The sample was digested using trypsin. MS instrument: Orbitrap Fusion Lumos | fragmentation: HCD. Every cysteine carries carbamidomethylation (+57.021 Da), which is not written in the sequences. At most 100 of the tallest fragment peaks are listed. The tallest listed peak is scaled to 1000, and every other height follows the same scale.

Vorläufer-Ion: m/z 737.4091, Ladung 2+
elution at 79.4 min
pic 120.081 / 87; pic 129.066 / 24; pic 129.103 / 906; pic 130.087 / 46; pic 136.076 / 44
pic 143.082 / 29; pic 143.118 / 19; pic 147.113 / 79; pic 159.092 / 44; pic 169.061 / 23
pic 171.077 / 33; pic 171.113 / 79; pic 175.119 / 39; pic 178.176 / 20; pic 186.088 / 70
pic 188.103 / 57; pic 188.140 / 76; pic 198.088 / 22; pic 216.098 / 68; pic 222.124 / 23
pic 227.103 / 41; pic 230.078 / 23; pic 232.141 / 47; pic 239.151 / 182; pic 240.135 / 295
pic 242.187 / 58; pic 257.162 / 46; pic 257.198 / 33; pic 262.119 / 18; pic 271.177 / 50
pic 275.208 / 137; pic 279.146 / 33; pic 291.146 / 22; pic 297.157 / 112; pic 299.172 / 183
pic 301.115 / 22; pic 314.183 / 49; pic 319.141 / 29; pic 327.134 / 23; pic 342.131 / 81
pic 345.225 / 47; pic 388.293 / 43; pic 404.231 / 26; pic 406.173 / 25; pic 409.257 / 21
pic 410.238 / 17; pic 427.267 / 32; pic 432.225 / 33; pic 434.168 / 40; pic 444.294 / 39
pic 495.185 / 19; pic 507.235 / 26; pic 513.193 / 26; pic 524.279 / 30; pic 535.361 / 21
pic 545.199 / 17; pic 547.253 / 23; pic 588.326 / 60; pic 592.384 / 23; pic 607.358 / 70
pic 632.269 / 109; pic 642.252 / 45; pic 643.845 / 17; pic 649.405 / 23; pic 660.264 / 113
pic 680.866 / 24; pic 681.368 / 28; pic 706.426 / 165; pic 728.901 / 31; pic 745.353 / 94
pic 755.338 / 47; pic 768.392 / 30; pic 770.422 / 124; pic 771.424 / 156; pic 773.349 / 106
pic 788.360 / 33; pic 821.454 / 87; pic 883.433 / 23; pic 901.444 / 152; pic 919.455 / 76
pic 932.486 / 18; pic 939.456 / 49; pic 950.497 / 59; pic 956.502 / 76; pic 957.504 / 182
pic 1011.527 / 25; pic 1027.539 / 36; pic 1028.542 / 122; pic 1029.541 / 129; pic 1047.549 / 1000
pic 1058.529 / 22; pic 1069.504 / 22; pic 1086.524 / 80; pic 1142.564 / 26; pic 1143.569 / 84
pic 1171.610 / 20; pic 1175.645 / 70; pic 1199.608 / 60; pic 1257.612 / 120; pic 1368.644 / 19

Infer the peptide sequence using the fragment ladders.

Since the precursor at m/z 737.4091 has charge 2+, its neutral mass is 1472.804 Da.

From the C-terminus, the y series, with water plus one proton (19.018) as its origin:
y1 147.113: +128.095 = K
y2 275.208: +128.095 = K
y3 388.293: +113.085 = L/I
y4 535.361: +147.068 = F
y5 592.384: +57.023 = G
y6 649.405: +57.021 = G
y7 706.426: +57.021 = G
y8 821.454: +115.028 = D
y9 950.497: +129.043 = E
y10 1047.549: +97.052 = P
y11 1175.645: +128.096 = K
MH+ - last y ion: 298.17 = an unassigned stretch

b series, read from the N-terminus, beginning at a proton (1.007):
b2 171.113: +170.106 = possibly A + V, or G + L/I
b3 299.172: +128.059 = Q
b4 427.267: +128.095 = K
b? 768.392: +341.125 = an unassigned stretch
b? 939.456: +171.064 = possibly G + N
b? 1086.524: +147.068 = F
b? 1199.608: +113.084 = L/I
Remaining mass between the last b ion and MH+ - H2O: 256.19 = a gap consistent with K + K

Combined: {170.106}QKPEDGGGFLKK. These steps give only the mass of each gap. Leu and Ile weigh the same, so both are written L.

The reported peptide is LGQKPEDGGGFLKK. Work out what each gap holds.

170.106: LG, 170.106 by calculation
Total: 1472.799 Da calculated, 1472.804 Da from the precursor.

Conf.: secure, 99%
Peak annotations:
- F immonium, 120.081
- y1-H2O, 129.103
- y1-NH3, 130.087
- a2, 143.118
- y1, 147.113
- b2, 171.113
- internal-DGG, 230.078
- y2-H2O, 257.198
- internal-GGF, 262.119
- a3, 271.177
- y2, 275.208
- b3, 299.172
- internal-GQK, 314.183
- internal-GGGF, 319.141
- internal-PED, 342.131
- y3, 388.293
- b4-H2O, 409.257
- b4-NH3, 410.238
- b4, 427.267
- internal-PEDGGG, 513.193
- y10^2+, 524.279
- y4, 535.361
- y11^2+, 588.326
- y5, 592.384
- y12-NH3^2+, 643.845
- y6, 649.405
- y13^2+, 680.866
- y13^2+ 13C, 681.368
- y7, 706.426
- prec-NH3^2+, 728.901
- b7, 768.392
- y8, 821.454
- y9-H2O, 932.486
- b10, 939.456
- y9, 950.497
- y10-H2O, 1029.541
- y10, 1047.549
- a11, 1058.529
- b11-NH3, 1069.504
- b11, 1086.524
- a12, 1171.610
- y11, 1175.645
- b12, 1199.608